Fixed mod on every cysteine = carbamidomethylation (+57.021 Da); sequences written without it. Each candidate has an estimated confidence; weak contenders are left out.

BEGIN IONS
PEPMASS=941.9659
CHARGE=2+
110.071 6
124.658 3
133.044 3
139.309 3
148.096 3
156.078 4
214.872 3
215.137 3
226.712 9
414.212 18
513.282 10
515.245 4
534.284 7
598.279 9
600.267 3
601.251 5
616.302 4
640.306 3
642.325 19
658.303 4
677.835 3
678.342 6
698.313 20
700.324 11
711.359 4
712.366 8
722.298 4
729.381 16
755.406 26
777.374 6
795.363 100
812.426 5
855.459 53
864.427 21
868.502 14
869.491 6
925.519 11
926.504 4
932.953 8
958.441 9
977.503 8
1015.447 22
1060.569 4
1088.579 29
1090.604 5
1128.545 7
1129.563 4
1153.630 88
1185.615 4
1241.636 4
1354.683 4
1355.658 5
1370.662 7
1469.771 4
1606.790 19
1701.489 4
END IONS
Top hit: YIHVELIGYPPPSSSSH (almost certain, 99%)
Mods: none; Formula: C87H127N21O26; Protein match: E3 ubiquitin-protein ligase HERC2 (HERC2, O95714); Residues: 2622-2638; Protein's organism: Homo sapiens; Termini: one end was not made by the enzyme; Residues whose order the peaks leave open: Y1-I2, P12-S16
Peak assignments:
  156.078 y1
  601.251 y6
  698.313 y7
  795.363 y8
  958.441 y9
  1015.447 y10
  1128.545 y11
  1241.636 y12
  1370.662 y13
  1606.790 y15
  414.212 b3
  513.282 b4
  642.325 b5
  755.406 b6
  868.502 b7
  925.519 b8
  1088.579 b9
  1185.615 b10
  864.427 b16^2
  932.953 prec-H2O^2
  110.071 H immonium

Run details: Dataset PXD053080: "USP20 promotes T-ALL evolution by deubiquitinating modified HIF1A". Sampled organism(s): Homo sapiens. Recorded for this sample: material: cell lysate immunoprecipitate; genotype: USP20-Flag overexpression; treatment: anti-Flag (USP20-Flag) pull-down. The proteins were cleaved with trypsin. These spectra were measured on Orbitrap Exploris 480. Charge deconvolution was applied to those fragments whose charge was readable.